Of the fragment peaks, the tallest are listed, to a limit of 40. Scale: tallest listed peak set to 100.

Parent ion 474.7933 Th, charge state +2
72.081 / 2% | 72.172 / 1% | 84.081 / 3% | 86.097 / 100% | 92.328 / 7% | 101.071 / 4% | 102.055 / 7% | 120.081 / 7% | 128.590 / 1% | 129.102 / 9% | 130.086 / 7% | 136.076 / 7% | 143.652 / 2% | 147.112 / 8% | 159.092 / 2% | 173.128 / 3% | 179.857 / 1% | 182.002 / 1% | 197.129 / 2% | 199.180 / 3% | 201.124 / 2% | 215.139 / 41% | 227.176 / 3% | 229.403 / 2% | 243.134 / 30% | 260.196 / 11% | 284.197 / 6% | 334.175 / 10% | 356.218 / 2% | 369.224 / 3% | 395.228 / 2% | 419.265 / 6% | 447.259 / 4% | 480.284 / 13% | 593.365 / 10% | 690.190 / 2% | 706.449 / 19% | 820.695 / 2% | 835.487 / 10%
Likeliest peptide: ELYLIGIK
Estimated probability: 0.60
Lower-ranked matches: ELLYIGIK 0.10
Two adjacent residues could be the other way round.
Labelled peaks, assuming the first:
ion	m/z
L/I immonium	86.097
a2	215.139
b2	243.134
y6	706.449
y2	260.196
y1-H2O	129.102
y1	147.112
Y immonium	136.076
y1-NH3	130.086
a1	102.055
int(LIG)	284.197
int(YLIG)	447.259
int(LI-CO)	199.180
K-NH3 immonium	84.081
int(LI)	227.176

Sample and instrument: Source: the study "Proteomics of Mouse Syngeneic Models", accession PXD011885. The sample derives from Mus musculus. Experimental condition: strain: LLCsr; tumor type: lung cancer; extract: membrane-enriched fraction. The digestion used trypsin. Fragmentation was carried out by HCD, with Q Exactive as the instrument.